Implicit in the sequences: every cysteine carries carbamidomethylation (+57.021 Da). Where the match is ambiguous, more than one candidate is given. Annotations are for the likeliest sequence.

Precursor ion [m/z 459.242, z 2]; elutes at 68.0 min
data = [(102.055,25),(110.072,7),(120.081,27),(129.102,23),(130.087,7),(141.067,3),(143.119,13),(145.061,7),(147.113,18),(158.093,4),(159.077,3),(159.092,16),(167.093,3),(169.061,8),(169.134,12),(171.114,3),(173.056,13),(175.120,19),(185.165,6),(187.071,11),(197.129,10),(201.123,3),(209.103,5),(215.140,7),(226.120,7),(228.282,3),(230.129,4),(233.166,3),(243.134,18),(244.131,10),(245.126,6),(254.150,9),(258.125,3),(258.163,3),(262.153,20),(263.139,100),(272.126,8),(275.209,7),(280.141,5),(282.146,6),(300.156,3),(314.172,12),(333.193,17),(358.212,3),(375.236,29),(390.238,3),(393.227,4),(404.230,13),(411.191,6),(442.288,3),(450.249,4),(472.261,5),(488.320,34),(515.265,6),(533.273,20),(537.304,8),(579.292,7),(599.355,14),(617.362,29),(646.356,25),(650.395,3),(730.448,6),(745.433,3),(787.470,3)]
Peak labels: 147.113 is y1 +K; 333.193 is y2 +W; 404.230 is y3 +A; 533.273 is y4 +E; 646.356 is y5 +I; 745.433 is y6 +V; 173.056 is b2 +DG; 272.126 is b3 +V; 129.102 is y1-H2O; 130.087 is y1-NH3; 515.265 is y4-H2O; 145.061 is a2; 244.131 is a3; 314.172 is int IEA; 102.055 is immonium E; 159.092 is immonium W
Possible peptides:
- DGVIEAWK (prob. 0.99)
Calculated monoisotopic mass: 916.4654 Da
Order not shown by the fragments: D1-G2
Likely co-fragmented peptide: EGLELISR (2+), giving 175.120 is y1; 187.071 is b2; 262.153 is y2; 300.156 is b3; 375.236 is y3; 488.320 is y4; 617.362 is y5; 730.448 is y6; 787.470 is y7

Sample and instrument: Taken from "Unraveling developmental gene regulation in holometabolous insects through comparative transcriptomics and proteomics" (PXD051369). The biological source of the sample is Bombyx mori. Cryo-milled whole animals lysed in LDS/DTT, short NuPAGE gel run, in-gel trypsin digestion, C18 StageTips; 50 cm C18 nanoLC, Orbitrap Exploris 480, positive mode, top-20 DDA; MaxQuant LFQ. Experimental condition: material: whole animal; time: pupa, day 3 post-pupation; stage: pupa. For digestion, trypsin was used. Setup: Orbitrap Exploris 480, HCD.